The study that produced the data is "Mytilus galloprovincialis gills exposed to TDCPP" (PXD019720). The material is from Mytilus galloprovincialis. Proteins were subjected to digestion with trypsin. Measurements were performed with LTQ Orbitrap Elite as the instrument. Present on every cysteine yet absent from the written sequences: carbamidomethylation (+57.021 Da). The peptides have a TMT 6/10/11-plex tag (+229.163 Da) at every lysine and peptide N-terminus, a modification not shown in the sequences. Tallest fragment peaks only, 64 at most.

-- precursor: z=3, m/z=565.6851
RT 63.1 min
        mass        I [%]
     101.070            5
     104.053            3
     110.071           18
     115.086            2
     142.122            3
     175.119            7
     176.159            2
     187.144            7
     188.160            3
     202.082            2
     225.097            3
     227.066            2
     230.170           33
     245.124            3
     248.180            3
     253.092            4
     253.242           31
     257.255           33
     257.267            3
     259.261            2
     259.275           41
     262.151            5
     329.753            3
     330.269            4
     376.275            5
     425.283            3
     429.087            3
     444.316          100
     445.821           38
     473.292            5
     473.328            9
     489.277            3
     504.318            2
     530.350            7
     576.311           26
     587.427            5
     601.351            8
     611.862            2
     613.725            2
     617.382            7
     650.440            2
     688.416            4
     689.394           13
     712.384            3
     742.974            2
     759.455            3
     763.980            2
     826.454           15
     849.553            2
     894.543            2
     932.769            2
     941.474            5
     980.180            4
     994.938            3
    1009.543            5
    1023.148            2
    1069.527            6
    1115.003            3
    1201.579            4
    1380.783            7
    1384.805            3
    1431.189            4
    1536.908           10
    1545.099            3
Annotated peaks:
| m/z | ion |
|---|---|
| 376.275 | y1 +K |
| 473.328 | y2 +P |
| 530.350 | y3 +G |
| 617.382 | y4 +S |
| 688.416 | y5 +A |
| 759.455 | y6 +A |
| 1009.543 | y8 +YS |
| 587.427 | b1 +K |
| 849.553 | b3 +VY |
| 425.283 | b3(2+) |
| 504.318 | b5(2+) +SA |
| 611.862 | b8(2+) +ASG |
| 230.170 | whole tag |
ID: KVYSAASGPK
Reliability: good, 90%
Could also be: none close
Monoisotopic mass: 1694.0335 Da; Error: -0.0 ppm; Intensity explained: 16%; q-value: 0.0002; Observed mass: 1694.033 Da; Stretches of unproven order: none